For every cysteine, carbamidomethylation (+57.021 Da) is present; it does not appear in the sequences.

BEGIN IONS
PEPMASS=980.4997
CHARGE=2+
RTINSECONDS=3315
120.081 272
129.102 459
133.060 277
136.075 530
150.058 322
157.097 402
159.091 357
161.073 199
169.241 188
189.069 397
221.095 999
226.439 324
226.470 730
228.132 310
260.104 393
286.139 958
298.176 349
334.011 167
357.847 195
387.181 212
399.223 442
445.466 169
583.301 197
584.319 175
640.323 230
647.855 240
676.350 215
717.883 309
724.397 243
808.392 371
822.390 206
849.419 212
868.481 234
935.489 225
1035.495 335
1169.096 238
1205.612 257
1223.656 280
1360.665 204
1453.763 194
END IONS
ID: GVEITTGPLGQGLASAVGMAM [0.90]
Mods: none
Monoisotopic mass: 1958.9805 Da
Bonds covered: 9 of 20
Observed mass: 1958.985 Da
Residues the ladder does not order: G1-V2, T5-P8, Q11-L13, A14-M19
Peak identities: 221.095 = y2, 286.139 = b3, 129.102 = a2, 399.223 = b4, 157.097 = b2, 260.104 = int(GMA), 1035.495 = y11, 150.058 = y1, 228.132 = int(AVG), 1223.656 = b13, 1205.612 = y13, 868.481 = b9, 640.323 = b7-H2O, 583.301 = b6-H2O

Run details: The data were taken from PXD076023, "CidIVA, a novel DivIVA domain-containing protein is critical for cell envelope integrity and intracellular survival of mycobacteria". Experimental condition: organism: Mycobacterium smegmatis; material: cell lysate immunoprecipitate; treatment: anti-FLAG pull-down; time: 12 h growth. Digestion was done with trypsin. MS instrument: orbitrap | fragmentation: HCD.